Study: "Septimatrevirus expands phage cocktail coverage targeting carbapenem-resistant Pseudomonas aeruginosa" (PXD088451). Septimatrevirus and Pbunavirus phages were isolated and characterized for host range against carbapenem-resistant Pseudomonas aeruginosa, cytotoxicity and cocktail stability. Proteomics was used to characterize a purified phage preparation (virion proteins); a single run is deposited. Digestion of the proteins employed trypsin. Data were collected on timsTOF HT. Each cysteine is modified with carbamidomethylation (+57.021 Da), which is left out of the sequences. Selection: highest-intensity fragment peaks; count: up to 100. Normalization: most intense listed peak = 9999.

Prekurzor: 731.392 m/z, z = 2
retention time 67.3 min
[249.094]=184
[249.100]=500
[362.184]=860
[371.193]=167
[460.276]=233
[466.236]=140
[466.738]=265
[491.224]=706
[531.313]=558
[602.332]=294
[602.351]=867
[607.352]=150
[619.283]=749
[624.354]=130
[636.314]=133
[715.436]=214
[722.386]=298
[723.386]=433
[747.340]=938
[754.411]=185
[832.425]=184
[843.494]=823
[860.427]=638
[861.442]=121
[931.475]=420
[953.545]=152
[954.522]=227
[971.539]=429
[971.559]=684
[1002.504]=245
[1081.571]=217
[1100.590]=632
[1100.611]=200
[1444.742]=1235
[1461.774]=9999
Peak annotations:
| m/z | ion |
|---|---|
| 460.276 | y4+ |
| 531.313 | y5+ +A |
| 602.351 | y6+ +A |
| 715.436 | y7+ +L |
| 843.494 | y8+ +Q |
| 971.559 | y9+ +Q |
| 1100.590 | y10+ +E |
| 607.352 | y11++ +L |
| 249.100 | b2+ +[-17.0265]-QH |
| 362.184 | b3+ +L |
| 491.224 | b4+ +E |
| 619.283 | b5+ +Q |
| 747.340 | b6+ +Q |
| 860.427 | b7+ +L |
| 931.475 | b8+ +A |
| 466.236 | b8++ |
| 1002.504 | b9+ +A |
| 953.545 | y9-H2O+ |
| 954.522 | y9-NH3+ |
| 722.386 | p-H2O++ |
| 1461.774 | p+ |
| 371.193 | int LEQ |
Best candidate: [-17.0265]-QHLEQQLAALEAK (confidence 99%)
Monoisotopic mass: 1460.7623 Da; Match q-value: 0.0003; Residues the ladder does not order: Q1-H2, L10-K13